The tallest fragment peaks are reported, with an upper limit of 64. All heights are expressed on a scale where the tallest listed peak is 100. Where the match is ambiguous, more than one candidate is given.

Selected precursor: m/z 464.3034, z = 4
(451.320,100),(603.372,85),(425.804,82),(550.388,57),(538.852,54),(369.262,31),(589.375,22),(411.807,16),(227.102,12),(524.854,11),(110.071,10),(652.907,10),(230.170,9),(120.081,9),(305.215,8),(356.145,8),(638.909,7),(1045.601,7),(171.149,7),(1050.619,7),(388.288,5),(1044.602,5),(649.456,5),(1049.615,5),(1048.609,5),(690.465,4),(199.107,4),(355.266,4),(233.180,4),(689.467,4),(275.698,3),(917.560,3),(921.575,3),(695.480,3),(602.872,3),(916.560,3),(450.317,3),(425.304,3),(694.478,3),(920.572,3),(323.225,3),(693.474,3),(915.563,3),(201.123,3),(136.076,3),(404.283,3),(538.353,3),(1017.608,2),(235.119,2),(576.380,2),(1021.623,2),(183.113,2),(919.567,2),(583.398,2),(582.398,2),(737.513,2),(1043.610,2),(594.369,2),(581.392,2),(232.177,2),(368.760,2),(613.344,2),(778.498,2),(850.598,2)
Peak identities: 451.320 -> y1 +K[+304.2071], 550.388 -> y2 +V, 275.698 -> y2 2+, 649.456 -> y3 +V, 778.498 -> y4 +E, 737.513 -> b1 +[+304.2071]-K[+304.2071], 369.262 -> b1 2+, 850.598 -> b2 +L, 425.804 -> b2 2+, 538.852 -> b4 2+ +PE, 603.372 -> b5 2+ +E, 652.907 -> b6 2+ +V, 594.369 -> b5-H2O 2+, 199.107 -> int PE-CO, 227.102 -> int PE, 356.145 -> int PEE, 305.215 -> intact tag
Possible peptides:
1. [+304.2071]-K[+304.2071]LPEEVVK[+304.2071], probability 99%
Monoisotopic mass: 1853.1808 Da; Explained intensity: 68%; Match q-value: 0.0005; Protein's organism: Homo sapiens; Order taken from the database: P3-E4

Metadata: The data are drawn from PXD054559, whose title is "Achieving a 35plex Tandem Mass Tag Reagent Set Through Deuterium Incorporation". Organism(s): Homo sapiens. Sample details: material: cells. The proteins underwent trypsin digestion. How were the ions fragmented? By HCD.